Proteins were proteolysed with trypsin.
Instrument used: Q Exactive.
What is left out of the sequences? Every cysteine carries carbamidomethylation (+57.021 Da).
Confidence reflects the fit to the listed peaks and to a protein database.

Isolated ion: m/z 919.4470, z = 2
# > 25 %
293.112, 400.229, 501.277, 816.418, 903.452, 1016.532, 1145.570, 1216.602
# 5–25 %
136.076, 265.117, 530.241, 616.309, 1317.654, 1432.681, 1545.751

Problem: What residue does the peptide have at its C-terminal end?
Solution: Arginine, symbol R.

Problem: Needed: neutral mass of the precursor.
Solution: 1836.879 Da, calculated as (m/z − 1.00728) × 2.

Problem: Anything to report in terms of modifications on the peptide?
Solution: No, none to report.

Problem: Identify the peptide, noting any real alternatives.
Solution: YELDTAELSSLDTPAGR, 99%

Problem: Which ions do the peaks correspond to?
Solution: 903.452 -> y9 | 293.112 -> b2 | 501.277 -> y5 | 1145.570 -> y11 | 400.229 -> y4 | 816.418 -> y8 | 1016.532 -> y10 | 1216.602 -> y12 | 1317.654 -> y13 | 265.117 -> a2 | 136.076 -> Imm-Y | 1545.751 -> y15 | 616.309 -> y6 | 1432.681 -> y14

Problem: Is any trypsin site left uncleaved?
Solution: No missed cleavages.

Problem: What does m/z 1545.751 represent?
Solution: Peak at m/z 1545.751, assigned y15: the last 15 residues (LDTAELSSLDTPAGR), charge 1+.